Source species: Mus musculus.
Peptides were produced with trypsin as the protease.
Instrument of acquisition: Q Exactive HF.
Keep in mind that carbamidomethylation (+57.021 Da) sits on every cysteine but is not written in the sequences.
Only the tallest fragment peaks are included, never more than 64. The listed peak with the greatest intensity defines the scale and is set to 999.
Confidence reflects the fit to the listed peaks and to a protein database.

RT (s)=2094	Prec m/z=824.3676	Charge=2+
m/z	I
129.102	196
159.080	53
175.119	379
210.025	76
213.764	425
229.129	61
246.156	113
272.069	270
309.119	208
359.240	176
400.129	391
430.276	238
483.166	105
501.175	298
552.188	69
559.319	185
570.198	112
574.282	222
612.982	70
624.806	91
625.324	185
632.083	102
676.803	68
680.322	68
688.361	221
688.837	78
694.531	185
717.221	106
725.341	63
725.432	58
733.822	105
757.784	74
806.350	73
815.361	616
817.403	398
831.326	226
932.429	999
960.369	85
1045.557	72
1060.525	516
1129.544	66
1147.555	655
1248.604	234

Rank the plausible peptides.
[Gln->pyro-Glu]-QCQTSKDEEEALAR (99%)

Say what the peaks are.
y1 +R	175.119
y2 +A	246.156
y3 +L	359.240
y4 +A	430.276
y5 +E	559.319
y6 +E	688.361
y7 +E	817.403
y8 +D	932.429
y9 +K	1060.525
y10 +S	1147.555
y10++	574.282
y11 +T	1248.604
y11++	624.806
y12++ +Q	688.837
b2 +[Gln->pyro-Glu]-QC	272.069
b3 +Q	400.129
b4 +T	501.175
b7 +SKD	831.326
b8 +E	960.369
y2-NH3	229.129
y10-H2O	1129.544
y12-NH3++	680.322
b4-H2O	483.166
b5-H2O	570.198
p-H2O++	815.361

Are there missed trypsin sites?
After K6; 1 in total.

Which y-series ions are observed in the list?
y1, y2, y3, y4, y5, y6, y7, y8, y9, y10, y11 and y12.

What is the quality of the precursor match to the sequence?
Calculated m/z: 824.3676; error: 0.0 ppm.